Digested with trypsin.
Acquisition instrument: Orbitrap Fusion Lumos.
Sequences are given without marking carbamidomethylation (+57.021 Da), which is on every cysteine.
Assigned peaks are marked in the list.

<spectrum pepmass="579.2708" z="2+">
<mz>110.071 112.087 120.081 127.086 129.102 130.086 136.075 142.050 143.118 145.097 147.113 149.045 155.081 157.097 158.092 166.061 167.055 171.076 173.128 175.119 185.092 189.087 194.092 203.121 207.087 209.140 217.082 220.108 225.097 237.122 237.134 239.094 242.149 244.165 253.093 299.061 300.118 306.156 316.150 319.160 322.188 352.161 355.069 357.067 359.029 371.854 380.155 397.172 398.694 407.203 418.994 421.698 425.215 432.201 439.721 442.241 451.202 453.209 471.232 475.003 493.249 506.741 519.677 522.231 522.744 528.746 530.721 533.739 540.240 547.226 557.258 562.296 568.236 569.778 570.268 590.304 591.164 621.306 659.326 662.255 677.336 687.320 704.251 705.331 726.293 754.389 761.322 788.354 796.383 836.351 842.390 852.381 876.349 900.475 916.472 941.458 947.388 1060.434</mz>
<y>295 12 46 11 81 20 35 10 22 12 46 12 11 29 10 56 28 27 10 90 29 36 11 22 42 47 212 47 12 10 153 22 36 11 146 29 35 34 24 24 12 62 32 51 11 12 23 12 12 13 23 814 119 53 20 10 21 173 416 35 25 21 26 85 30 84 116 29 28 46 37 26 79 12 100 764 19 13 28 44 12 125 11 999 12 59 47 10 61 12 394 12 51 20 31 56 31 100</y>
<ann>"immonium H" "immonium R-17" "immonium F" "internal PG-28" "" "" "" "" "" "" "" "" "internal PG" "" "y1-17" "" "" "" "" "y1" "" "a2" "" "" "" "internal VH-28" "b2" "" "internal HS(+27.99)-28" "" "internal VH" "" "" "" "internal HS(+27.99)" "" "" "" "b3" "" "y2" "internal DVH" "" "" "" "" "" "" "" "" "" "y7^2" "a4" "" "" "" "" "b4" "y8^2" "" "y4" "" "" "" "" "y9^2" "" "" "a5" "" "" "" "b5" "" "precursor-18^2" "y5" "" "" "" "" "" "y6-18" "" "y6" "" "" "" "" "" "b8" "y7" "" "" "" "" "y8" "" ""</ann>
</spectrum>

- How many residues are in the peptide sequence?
  It has 10 residues.

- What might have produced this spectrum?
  {"TDVHS(+27.99)PGNFR": 0.90}